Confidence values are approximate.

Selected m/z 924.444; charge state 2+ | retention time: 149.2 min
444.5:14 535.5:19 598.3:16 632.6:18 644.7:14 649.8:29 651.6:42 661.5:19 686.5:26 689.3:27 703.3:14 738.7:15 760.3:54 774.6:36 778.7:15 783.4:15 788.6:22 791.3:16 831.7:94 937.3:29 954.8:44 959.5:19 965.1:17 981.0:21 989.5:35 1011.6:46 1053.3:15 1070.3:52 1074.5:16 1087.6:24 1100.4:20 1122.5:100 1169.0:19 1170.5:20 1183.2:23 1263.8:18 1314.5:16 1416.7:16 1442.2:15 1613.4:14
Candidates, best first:
#1 (+43.01)-QAEMEGAVQSIQGELSK (confidence 40%)
#2 other (confidence 60%)
What each peak is: {"760.3": "b7+", "774.6": "y7+", "989.5": "y9+", "689.3": "b6+", "1170.5": "b11-NH3+", "661.5": "y6+", "959.5": "a9+", "632.6": "b5+", "1074.5": "b10+"}

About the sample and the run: Sample from Homo sapiens. Recorded for this sample: material: ovary; clinical group: healthy; extract: ECM-enriched fraction. Protease for the digest: trypsin. The mass spectrometer was Q Exactive. Fragment m/z values are accurate only to about 0.5.